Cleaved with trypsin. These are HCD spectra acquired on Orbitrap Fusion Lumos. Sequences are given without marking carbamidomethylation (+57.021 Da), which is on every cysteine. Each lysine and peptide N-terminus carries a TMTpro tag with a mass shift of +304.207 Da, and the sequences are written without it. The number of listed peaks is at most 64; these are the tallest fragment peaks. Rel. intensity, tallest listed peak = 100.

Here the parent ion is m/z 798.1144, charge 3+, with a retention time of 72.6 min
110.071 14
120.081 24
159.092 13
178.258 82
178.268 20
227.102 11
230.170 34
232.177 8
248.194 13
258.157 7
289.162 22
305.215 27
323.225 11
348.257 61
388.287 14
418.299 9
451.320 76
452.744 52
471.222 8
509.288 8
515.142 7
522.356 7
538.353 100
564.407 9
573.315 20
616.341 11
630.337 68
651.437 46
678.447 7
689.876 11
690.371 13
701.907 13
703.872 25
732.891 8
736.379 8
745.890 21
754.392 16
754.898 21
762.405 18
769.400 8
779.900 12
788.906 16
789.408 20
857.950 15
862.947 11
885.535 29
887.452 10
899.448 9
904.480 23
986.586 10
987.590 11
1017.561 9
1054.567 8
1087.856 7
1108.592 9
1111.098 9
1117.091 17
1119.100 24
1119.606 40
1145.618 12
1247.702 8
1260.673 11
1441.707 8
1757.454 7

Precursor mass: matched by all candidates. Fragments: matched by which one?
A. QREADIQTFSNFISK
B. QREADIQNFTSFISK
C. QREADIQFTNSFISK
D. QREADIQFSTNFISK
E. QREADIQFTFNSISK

Best fit: B

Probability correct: 90%
Identified fragments: [(120.081, "imm. F"), (305.215, "tag ion"), (451.320, "y1"), (452.744, "b5^2"), (471.222, "internal DIQN"), (509.288, "b6^2"), (538.353, "y2"), (573.315, "b7^2"), (630.337, "b8^2"), (651.437, "y3"), (703.872, "b9^2"), (754.392, "b10^2"), (754.898, "b10^2+i"), (788.906, "b11-H2O^2"), (789.408, "b11-H2O^2+i"), (885.535, "y5"), (887.452, "b5-NH3"), (904.480, "b5"), (986.586, "y6"), (987.590, "y6+i"), (1017.561, "b6"), (1145.618, "b7"), (1247.702, "y8")]